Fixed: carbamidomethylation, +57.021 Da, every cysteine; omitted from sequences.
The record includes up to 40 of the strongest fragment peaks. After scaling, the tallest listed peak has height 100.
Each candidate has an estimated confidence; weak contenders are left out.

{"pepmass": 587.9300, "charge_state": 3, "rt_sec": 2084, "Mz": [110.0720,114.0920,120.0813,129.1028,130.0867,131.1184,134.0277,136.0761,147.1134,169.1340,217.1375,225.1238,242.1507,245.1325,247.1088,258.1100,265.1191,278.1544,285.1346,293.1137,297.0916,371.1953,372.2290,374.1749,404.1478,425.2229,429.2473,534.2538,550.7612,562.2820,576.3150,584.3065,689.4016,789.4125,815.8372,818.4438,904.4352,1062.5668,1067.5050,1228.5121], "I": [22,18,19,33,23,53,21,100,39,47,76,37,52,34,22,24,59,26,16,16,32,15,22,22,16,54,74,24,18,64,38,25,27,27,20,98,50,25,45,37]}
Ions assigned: 110.07 immonium H, 120.08 immonium F, 129.10 y1-H2O, 130.09 y1-NH3, 136.08 immonium Y, 147.11 y1, 225.12 b2-NH3, 242.15 b2, 258.11 int(QE), 265.12 int(EY-CO), 278.15 y2, 285.13 int(HF), 293.11 int(EY), 371.20 b3, 425.22 y3, 534.25 b4, 562.28 y4, 789.41 y6, 815.84 y12-NH3++, 904.44 y7, 1067.51 y8
Rank 1: IQEYCYDNIHFMK at M+1
How sure: probable, 90%
PTMs: only the fixed ones; Chemical formula: C79H113N19O23S2; Explained intensity: 52%; Backbone bonds with an ion: 10 of 12; Protein: eIF5-mimic protein 2 (BZW1, Q7L1Q6); Location: 345-357; Taxon: Homo sapiens

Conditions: The sample is from Homo sapiens. Digestion protease: trypsin. Dissociation method: HCD.